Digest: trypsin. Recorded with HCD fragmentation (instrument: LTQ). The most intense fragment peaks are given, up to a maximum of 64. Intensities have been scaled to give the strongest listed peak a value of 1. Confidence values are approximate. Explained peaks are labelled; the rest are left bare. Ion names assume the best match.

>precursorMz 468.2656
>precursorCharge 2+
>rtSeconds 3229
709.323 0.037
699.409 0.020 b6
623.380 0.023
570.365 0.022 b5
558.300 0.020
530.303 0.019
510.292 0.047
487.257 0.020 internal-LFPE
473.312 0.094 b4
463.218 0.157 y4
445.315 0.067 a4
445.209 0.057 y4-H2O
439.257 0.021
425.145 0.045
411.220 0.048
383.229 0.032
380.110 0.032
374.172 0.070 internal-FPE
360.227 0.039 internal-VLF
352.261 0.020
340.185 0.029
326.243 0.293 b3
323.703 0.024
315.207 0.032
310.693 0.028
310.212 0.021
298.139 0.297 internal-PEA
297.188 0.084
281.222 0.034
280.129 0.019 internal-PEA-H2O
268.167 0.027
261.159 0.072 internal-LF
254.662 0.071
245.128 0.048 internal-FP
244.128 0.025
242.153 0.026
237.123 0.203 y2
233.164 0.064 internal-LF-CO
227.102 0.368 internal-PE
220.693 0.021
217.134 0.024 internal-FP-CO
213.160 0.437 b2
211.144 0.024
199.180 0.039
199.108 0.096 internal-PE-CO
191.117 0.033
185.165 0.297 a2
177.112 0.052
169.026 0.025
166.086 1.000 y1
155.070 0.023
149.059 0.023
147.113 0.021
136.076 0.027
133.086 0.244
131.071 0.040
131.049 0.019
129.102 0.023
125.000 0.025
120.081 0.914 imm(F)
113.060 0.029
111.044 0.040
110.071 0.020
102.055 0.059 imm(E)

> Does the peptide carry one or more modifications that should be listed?
Nope.

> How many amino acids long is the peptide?
The peptide has 8 residues.

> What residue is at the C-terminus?
That is phenylalanine (F).

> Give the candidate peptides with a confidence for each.
LVLFPEAF
Match confidence: 98%

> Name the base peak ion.
At m/z 166.086 the ion is y1, which denotes the last residue (F), charge 1+.

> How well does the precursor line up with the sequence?
Calculated m/z: 468.2655; error: +0.3 ppm.